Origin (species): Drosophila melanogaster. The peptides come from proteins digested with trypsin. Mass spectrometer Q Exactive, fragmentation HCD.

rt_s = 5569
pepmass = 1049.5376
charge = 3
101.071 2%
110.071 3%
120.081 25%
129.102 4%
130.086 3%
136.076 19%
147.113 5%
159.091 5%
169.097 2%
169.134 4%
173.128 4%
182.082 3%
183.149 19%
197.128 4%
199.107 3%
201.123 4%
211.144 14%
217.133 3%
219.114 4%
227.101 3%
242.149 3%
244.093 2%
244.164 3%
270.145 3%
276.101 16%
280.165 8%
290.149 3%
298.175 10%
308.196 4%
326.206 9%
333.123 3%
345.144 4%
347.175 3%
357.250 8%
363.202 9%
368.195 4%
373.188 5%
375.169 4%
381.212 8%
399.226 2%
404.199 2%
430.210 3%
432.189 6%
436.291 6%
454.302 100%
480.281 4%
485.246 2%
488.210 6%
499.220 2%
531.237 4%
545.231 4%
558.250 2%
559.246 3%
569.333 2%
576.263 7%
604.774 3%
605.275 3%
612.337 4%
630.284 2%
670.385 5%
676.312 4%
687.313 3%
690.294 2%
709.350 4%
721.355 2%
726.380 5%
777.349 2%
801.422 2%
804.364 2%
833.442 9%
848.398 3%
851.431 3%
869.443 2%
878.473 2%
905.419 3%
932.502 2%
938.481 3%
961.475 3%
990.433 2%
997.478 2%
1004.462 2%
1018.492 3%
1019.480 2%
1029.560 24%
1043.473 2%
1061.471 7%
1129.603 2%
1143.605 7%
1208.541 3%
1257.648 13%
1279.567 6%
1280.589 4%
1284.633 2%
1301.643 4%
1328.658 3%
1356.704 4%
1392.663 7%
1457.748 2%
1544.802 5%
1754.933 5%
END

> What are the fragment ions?
y1 +K = 147.113; y3 +PI = 357.250; y4 +P = 454.302; y5 +D = 569.333; y7 +YT = 833.442; y8 +V = 932.502; y9 +P = 1029.560; y10 +N = 1143.605; y11 +N = 1257.648; y12 +V = 1356.704; y13 +T = 1457.748; y14 +S = 1544.802; y16 +PI = 1754.933; b3 +GAM[Oxidation] = 276.101; b4 +V = 375.169; b5 +G = 432.189; b7 +PF = 676.312; b8 +Q = 804.364; b10 +DA = 990.433; b11 +A = 1061.471; b12 +F = 1208.541; b13 +A = 1279.567; b14 +L = 1392.663; y1-18 = 129.102; y1-17 = 130.086; y4-18 = 436.291; b5-64 = 368.195; b11-64 = 997.478; b14-64 = 1328.658; a2 = 101.071; a4 = 347.175; a5 = 404.199; internal-PV-28 = 169.134; internal-IS-28 = 173.128; internal-LP-28 = 183.149; internal-PV = 197.128; internal-IS = 201.123; internal-LP = 211.144; internal-AF = 219.114; internal-QD = 244.093; internal-PIS-18 = 280.165; internal-AAF = 290.149; internal-PIS = 298.175; internal-PPI = 308.196; internal-PFQ = 373.188; internal-PIST = 399.226; internal-GPFQ = 430.210; internal-PFQD = 488.210; internal-PVYTD = 576.263; internal-PISTVN = 612.337; internal-PFQDAA = 630.284; immonium F = 120.081; immonium Y = 136.076

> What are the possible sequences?
GAM[Oxidation]VGPFQDAAFALPISTVNNPVYTDPPIK
Conf.: 99%

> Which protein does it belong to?
Peptidyl-prolyl cis-trans isomerase (Dmel\CG11858, Q9VBU4), residues 87 to 116.

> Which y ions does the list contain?
y1, y3, y4, y5, y7, y8, y9, y10, y11, y12, y13, y14 and y16.

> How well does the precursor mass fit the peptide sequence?
A theoretical m/z of 1049.5338 puts the error at +3.7 ppm.